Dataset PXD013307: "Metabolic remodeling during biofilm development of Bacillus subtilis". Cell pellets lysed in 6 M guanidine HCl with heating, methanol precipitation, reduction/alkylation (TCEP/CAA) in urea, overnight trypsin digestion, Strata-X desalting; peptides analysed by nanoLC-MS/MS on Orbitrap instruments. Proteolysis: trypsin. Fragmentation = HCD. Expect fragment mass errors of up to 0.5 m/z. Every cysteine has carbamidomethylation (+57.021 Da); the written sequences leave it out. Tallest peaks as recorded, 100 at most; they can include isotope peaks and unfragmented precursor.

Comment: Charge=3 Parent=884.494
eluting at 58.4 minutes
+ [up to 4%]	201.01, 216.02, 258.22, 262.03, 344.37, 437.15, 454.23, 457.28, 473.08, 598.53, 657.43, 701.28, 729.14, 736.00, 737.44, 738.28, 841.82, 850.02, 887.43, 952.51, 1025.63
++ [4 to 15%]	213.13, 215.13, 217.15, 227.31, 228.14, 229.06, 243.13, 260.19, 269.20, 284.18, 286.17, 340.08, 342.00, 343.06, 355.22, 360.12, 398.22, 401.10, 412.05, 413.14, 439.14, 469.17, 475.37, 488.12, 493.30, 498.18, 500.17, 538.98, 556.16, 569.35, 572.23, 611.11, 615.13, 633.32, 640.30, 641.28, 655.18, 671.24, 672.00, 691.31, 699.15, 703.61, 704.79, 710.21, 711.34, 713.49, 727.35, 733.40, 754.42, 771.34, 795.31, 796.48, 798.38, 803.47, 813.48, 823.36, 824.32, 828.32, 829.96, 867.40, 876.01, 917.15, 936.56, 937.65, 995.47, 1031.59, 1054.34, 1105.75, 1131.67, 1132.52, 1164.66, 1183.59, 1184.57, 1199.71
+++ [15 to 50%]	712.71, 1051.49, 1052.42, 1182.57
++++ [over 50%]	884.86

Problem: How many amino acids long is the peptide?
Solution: Residue count: 23.

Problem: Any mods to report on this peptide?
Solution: No.

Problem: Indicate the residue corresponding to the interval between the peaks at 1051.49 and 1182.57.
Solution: For a gap of 131.08, the match is methionine (M), with residue mass 131.04.

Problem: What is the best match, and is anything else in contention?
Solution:
- ERPDLVLLDMKIPGMDGIEILKR | 0.99

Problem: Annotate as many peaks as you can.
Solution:
286.17: b2
398.22: y3-H2O
498.18: b4
611.11: b5
615.13: y11^2
671.24: y12^2
703.61: b12-H2O^2
710.21: b6
711.34: b6 13C
712.71: b12^2
771.34: y6
823.36: b7
828.32: y7
936.56: b8
937.65: b8 13C
1051.49: b9
1131.67: y10
1182.57: b10

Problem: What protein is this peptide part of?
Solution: Sporulation initiation phosphotransferase F (spo0F, P06628), residues 46 to 68.

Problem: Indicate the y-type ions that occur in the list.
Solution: y6, y7, y10, y11 and y12.

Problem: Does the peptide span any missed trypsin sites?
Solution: Uncut after K11 and K22; total 2.